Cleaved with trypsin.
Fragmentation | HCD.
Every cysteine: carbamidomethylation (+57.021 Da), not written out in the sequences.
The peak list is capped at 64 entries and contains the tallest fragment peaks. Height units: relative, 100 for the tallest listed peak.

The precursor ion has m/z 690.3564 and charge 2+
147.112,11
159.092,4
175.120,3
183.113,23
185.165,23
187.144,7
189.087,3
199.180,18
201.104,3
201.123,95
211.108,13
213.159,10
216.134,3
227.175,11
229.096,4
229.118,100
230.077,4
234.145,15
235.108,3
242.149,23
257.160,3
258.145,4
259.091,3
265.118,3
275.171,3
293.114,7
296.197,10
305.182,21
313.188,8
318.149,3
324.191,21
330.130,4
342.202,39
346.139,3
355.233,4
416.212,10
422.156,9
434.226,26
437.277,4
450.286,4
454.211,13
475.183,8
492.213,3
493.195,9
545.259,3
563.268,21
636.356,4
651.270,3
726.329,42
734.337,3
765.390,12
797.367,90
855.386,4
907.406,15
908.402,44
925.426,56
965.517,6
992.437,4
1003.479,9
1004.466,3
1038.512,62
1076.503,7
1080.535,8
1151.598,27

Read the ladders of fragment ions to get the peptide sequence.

Precursor m/z 690.3564, charge 2+, neutral mass 1378.698 Da.

y ladder from the C-terminus, baseline water + proton = 19.018:
y1 147.112: +128.094 = K
y2 234.145: +87.033 = S
y3 305.182: +71.037 = A
y4 434.226: +129.044 = E
y5 563.268: +129.042 = E
y6 726.329: +163.061 = Y
y7 797.367: +71.038 = A
y8 925.426: +128.059 = Q
y9 1038.512: +113.086 = L/I
y10 1151.598: +113.086 = L/I
From the last y ion to the whole peptide (MH+): 228.11 = a gap consistent with D + L/I, or E + V, or M + P

b ladder (N-terminus first), start = proton (1.007):
b2 229.118: +228.111 = a gap consistent with D + L/I, or E + V, or M + P
b3 342.202: +113.084 = L/I

Result: [228.111 Da]LLQAYEEASK, incomplete where a mass is shown. Read L as L or I.

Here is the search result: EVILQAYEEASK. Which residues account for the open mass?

Gap 228.111 -> EV (228.111)
The whole peptide comes to 1378.698 Da, against 1378.698 measured.

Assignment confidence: very high
Assignments: 147.112: y1 | 185.165: internal-VI-CO | 199.180: internal-IL-CO | 201.123: a2 | 211.108: b2-H2O | 213.159: internal-VI | 216.134: y2-H2O | 227.175: internal-IL | 229.118: b2 | 234.145: y2 | 235.108: internal-AY | 242.149: internal-LQ | 259.091: internal-EE | 265.118: internal-YE-CO | 293.114: internal-YE | 305.182: y3 | 313.188: internal-LQA | 324.191: b3-H2O | 330.130: internal-EEA | 342.202: b3 | 355.233: internal-ILQ | 416.212: y4-H2O | 422.156: internal-YEE | 434.226: y4 | 437.277: b4-H2O | 454.211: y8-H2O 2+ | 493.195: internal-AYEE | 545.259: y5-H2O | 563.268: y5 | 726.329: y6 | 797.367: y7 | 908.402: y8-NH3 | 925.426: y8 | 1038.512: y9 | 1151.598: y10